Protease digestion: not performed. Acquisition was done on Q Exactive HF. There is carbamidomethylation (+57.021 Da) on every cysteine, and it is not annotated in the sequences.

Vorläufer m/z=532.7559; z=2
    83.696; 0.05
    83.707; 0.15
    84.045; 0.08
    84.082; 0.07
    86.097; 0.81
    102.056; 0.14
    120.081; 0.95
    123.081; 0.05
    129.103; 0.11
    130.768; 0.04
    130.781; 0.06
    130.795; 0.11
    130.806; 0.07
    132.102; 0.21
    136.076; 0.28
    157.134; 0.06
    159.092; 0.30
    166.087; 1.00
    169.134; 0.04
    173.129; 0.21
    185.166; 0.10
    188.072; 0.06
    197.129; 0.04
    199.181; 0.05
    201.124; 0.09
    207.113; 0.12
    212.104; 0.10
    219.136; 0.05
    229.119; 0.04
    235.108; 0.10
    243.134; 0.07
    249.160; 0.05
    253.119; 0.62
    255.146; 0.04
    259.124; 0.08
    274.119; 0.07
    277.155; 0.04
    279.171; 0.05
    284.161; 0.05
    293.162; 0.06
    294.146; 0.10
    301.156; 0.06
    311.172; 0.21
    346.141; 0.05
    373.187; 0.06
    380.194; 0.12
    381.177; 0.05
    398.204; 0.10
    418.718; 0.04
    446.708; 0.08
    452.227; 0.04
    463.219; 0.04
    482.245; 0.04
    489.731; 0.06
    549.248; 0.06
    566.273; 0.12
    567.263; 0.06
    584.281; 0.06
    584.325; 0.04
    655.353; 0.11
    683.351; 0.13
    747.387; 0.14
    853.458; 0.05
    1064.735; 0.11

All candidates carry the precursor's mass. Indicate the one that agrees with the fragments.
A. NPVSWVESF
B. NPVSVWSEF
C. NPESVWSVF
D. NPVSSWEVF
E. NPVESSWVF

Answer: A

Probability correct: 99%
Matched peaks:
ion	m/z
imm. E-18	84.045
imm. E	102.056
imm. F	120.081
imm. W	159.092
y1	166.087
internal-PV-28	169.134
internal-PV	197.129
internal-VE-28	201.124
b2	212.104
internal-VE	229.119
y2-18	235.108
y2	253.119
internal-SW	274.119
internal-PVS	284.161
b3-18	293.162
b3-17	294.146
b3	311.172
internal-VSW	373.187
b4-18	380.194
b4-17	381.177
b4	398.204
y4-18	463.219
b5-18	566.273
b5-17	567.263
b5	584.281
b6	683.351